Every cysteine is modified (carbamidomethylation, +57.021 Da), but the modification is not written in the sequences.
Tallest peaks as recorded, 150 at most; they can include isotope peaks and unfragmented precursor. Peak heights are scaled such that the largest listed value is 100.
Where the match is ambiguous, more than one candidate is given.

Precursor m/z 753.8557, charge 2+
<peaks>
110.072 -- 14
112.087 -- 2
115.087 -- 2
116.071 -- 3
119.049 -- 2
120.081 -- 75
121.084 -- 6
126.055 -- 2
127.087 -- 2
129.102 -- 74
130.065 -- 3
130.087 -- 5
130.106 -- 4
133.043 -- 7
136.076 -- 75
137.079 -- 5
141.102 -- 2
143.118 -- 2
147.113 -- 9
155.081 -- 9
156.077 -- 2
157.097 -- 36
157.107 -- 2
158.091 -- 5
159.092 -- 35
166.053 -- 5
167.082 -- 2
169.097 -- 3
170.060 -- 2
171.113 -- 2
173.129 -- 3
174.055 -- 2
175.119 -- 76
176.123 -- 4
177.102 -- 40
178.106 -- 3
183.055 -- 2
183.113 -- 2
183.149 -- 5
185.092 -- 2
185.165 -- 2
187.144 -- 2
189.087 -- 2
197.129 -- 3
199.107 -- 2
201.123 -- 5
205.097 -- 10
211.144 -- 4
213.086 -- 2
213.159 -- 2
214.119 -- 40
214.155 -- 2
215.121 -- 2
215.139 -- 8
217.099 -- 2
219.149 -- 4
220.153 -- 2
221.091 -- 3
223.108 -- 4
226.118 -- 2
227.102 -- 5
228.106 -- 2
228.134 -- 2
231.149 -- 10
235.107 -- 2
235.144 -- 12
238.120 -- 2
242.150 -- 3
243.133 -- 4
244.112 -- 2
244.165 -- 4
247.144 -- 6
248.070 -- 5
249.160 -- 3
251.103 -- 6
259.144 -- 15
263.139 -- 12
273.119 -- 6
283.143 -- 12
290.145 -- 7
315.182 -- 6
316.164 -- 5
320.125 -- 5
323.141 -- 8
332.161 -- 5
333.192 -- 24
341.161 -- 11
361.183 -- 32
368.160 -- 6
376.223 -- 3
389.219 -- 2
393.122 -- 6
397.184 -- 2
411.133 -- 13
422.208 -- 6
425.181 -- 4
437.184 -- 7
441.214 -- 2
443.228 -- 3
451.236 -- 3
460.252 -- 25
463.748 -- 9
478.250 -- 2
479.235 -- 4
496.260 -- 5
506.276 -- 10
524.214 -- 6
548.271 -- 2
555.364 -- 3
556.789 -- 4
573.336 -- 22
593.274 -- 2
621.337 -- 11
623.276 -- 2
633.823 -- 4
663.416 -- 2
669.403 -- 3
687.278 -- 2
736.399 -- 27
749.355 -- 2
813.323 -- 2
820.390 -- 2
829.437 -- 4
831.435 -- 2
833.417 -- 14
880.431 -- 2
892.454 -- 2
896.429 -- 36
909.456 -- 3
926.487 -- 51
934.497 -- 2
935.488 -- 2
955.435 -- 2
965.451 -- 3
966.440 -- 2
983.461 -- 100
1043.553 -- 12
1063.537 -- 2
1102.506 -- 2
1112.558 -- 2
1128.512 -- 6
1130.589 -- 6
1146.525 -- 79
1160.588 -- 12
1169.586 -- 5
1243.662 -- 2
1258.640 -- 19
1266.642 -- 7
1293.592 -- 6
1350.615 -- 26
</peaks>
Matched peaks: 112.087: immonium R-17, 120.081: immonium F, 121.084: immonium F isotope, 129.102: a2, 130.106: a2 isotope, 133.043: immonium C(cam), 136.076: immonium Y, 137.079: immonium Y isotope, 143.118: internal VA-28, 157.097: b2, 157.107: y1-18, 158.091: y1-17, 171.113: internal VA, 175.119: y1, 176.123: y1 isotope, 177.102: internal GF-28, 178.106: internal GF-28 isotope, 185.165: internal LV-28, 205.097: internal GF, 213.159: internal LV, 214.119: b3, 215.121: b3 isotope, 223.108: internal YS-28, 248.070: internal SC, 251.103: internal YS, 273.119: y2-17, 290.145: y2, 333.192: a4, 361.183: b4, 368.160: internal GFY, 376.223: internal YLV, 393.122: internal YSC-18, 411.133: internal YSC, 437.184: internal CYL, 443.228: y4-17, 460.252: y4, 524.214: internal SCYL, 573.336: y5, 593.274: b6-18, 736.399: y6, 896.429: y7, 965.451: y8-18, 966.440: y8-17, 983.461: y8, 1128.512: b10-18, 1146.525: b10, 1293.592: y10, 1350.615: y11
Rank 1: GVGFYSCYLVADR
Probability: 99%
Mods: only the fixed ones; Monoisotopic mass: 1505.6973 Da; Precursor error: -0.3 ppm; Intensity explained: 64%; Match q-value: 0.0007; Observed mass: 1505.697 Da; Peptide ends: one end was not made by the enzyme

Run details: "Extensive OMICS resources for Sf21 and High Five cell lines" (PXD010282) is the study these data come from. The study covers Spodoptera frugiperda and Trichoplusia ni. Conditions of this sample: strain: Sf21; material: cells; extract: tryptic peptides, high pH reversed-phase prefractionated; method: MaxQuant Andromeda peak list, HCD FTMS. Proteins were cut into peptides with trypsin. Charge deconvolution was applied to those fragments whose charge was readable.